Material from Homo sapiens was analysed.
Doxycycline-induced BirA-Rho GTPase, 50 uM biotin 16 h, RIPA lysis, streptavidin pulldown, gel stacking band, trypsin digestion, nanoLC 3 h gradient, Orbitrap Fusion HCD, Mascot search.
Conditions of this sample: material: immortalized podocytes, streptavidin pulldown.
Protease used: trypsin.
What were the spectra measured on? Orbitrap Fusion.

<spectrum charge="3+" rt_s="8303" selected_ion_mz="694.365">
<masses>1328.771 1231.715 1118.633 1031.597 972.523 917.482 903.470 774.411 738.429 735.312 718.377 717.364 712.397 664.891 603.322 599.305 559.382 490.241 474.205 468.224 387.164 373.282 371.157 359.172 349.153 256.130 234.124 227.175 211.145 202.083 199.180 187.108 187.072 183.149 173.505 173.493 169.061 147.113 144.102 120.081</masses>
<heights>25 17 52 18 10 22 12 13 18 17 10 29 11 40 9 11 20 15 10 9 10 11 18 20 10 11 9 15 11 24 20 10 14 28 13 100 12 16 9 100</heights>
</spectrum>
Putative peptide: EGAFSNFPISEETIK[+58.0055]LLK (prob. 75%)
Marked peaks: 120.081 (F immonium), 147.113 (y1), 169.061 (b2-18), 183.149 (int. PI-28), 187.072 (b2), 199.180 (int. LL-28), 202.083 (int. SN), 211.145 (int. PI), 227.175 (int. LL), 349.153 (int. FSN), 359.172 (int. NFP), 373.282 (y3), 387.164 (b4-18), 474.205 (b5-18), 559.382 (y4), 664.891 (y11(2+)), 735.312 (b7-18), 738.429 (y12(2+)), 1031.597 (y8), 1118.633 (y9), 1231.715 (y10), 1328.771 (y11)